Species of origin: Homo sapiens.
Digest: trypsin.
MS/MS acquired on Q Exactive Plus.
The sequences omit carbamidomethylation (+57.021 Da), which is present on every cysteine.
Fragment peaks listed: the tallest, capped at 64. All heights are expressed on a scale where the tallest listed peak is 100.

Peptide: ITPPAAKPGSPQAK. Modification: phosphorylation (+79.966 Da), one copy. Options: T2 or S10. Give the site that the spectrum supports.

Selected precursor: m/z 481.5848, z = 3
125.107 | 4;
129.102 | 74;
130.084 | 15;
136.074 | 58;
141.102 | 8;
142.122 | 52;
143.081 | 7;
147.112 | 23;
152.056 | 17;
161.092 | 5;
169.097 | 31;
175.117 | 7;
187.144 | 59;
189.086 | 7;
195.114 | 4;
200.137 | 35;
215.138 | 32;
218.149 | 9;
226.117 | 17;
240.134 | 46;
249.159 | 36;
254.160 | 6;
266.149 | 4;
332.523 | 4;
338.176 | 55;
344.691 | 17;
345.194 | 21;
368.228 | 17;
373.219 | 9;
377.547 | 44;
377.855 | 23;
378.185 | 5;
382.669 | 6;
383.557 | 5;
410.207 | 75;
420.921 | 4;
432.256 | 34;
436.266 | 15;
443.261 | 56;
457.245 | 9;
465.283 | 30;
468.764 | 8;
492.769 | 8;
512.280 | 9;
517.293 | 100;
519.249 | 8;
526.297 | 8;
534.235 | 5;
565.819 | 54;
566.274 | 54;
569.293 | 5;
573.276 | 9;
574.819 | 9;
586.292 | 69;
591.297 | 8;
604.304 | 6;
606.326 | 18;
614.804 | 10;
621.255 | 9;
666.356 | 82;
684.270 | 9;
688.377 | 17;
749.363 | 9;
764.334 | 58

Ion(s) b2 at 215.138, y11 2+ at 566.274 and y7 at 764.334: match for S10, no match for T2. ITPPAAKPGS[Phospho]PQAK, modified at S10.

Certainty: confident, 99%
Assigned peaks: y1 (147.112), y2 (218.149), y4 (443.261), y7 (764.334), y7 2+ (382.669), y11 2+ (566.274), y11 3+ (377.855), y12 2+ (614.804), y12 3+ (410.207), b2 (215.138), y1-H2O (129.102), y2-H2O (200.137), y5-H3PO4 (512.280), y7-H3PO4 (666.356), y10-H3PO4 2+ (468.764), y11-H3PO4 2+ (517.293), y12-H3PO4 2+ (565.819), a2 (187.144), PAA internal (240.134), PPA internal (266.149), PAAK internal (368.228), PPAAK internal (465.283)